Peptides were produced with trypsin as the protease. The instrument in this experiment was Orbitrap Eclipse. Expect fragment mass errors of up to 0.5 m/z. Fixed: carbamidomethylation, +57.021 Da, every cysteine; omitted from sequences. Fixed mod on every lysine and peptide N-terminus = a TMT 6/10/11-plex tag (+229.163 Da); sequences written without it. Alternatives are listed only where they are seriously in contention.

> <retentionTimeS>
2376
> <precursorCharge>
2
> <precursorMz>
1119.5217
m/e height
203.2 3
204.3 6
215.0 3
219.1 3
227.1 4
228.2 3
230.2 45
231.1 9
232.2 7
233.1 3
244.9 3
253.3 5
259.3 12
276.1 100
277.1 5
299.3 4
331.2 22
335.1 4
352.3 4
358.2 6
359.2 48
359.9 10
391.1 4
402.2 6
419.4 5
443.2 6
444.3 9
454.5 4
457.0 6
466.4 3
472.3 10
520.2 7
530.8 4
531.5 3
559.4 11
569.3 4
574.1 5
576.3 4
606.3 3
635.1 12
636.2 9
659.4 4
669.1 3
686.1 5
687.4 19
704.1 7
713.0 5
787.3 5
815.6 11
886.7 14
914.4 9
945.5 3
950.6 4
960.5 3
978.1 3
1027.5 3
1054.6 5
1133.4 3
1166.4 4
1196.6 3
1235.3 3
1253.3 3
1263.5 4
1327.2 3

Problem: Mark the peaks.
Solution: 259.3 y2-NH3, 276.1 y2, 331.2 a1, 359.2 b1, 391.1 y3, 444.3 a2, 472.3 b2, 520.2 y4, 559.4 b3, 635.1 y5, 659.4 a4, 687.4 b4, 815.6 b5, 886.7 a6, 914.4 b6, 1054.6 b8-H2O, 1166.4 y9

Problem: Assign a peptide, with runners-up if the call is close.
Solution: EISQQVASWTEDDEDTR
Certainty: confident

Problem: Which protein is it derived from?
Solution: Peroxisomal N(1)-acetyl-spermine/spermidine oxidase (Paox, Q8C0L6), residues 154 to 170.

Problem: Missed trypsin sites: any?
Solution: No, none.

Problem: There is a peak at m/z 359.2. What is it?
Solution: The peak at m/z 359.2 is the ion b1, which here means the first residue (E), charge 1+.

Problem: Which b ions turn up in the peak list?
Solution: b1, b2, b3, b4, b5 and b6.